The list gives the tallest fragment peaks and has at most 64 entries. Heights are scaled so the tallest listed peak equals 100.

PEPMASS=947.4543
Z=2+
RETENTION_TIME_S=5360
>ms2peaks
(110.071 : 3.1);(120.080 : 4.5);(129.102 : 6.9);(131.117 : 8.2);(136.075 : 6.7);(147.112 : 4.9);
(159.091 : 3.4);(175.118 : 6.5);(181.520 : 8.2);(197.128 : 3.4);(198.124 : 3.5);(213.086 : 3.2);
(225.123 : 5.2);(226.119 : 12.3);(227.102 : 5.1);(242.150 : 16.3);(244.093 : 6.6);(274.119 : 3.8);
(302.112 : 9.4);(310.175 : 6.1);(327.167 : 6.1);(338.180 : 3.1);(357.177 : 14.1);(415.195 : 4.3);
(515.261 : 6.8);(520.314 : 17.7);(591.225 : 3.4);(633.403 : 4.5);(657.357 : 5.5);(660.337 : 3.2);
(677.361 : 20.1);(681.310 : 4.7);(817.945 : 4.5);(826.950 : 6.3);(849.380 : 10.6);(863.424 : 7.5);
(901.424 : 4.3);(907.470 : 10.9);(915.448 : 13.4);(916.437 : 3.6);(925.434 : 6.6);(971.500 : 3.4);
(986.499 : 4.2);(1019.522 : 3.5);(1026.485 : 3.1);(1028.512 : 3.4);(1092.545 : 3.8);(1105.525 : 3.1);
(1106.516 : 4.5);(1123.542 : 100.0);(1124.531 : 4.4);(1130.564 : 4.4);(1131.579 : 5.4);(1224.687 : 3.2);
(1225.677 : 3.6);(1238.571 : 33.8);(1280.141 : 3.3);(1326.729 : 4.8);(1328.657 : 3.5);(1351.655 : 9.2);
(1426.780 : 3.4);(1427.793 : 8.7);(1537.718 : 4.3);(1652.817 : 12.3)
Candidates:
1. LQDWIDPYGEPELYR [0.99]
Mods: none
Formula: C88H124N20O27
Theoretical neutral mass: 1892.8945 Da
Explained intensity: 53%
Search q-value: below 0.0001
Protein match: protein-serine/threonine phosphatase (TGME49_269700, S8GIR0)
Location: 764-778
Organism: Toxoplasma gondii
Precursor neutral mass: 1892.894 Da
Order taken from the database: L1-Q2, G9-E10, P11-L13
What each peak is:
mz,ion
1123.542,y9
1238.571,y10
677.361,y5
242.150,b2
357.177,b3
302.112,internal-DW
1351.655,y11
863.424,y7
136.075,imm Y
244.093,internal-QD
175.118,y1
225.123,b2-NH3
227.102,internal-EP
1106.516,y9-NH3
415.195,internal-DWI
1537.718,y12
274.119,internal-DW-CO
159.091,imm W
660.337,y5-NH3
213.086,internal-DP
338.180,y2
1026.485,y8
1105.525,y9-H2O

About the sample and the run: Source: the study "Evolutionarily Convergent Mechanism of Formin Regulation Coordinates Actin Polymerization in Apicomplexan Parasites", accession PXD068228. The sample originates from Toxoplasma gondii ME49. The sample: strain: ME49; extract: in-gel tryptic digest. Cleavage enzyme: trypsin. The experiment used Orbitrap Eclipse as its mass spectrometer.